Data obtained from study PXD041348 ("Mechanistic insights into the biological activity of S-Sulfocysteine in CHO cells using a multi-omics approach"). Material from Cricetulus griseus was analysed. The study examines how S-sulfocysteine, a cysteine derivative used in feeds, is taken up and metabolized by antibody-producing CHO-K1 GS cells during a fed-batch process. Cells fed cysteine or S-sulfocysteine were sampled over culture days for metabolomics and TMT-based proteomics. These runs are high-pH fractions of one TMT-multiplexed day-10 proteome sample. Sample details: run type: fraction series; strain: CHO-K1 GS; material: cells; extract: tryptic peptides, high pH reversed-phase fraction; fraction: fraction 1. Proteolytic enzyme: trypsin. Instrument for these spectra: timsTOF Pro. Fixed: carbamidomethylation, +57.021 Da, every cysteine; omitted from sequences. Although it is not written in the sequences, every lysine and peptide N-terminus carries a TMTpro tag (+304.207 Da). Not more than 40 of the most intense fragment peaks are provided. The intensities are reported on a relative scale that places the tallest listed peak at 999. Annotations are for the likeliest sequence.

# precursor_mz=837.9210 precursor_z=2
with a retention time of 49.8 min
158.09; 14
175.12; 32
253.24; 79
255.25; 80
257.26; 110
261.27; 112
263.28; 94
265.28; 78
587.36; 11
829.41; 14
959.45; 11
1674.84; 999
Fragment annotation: 1674.84: prec; 175.12: y1; 829.41: prec-NH3(2+); 158.09: y1-NH3; 959.45: y8
Likeliest peptide: GGPAEGQLQENDR
How sure: toss-up
Neutral mass: 1673.827 Da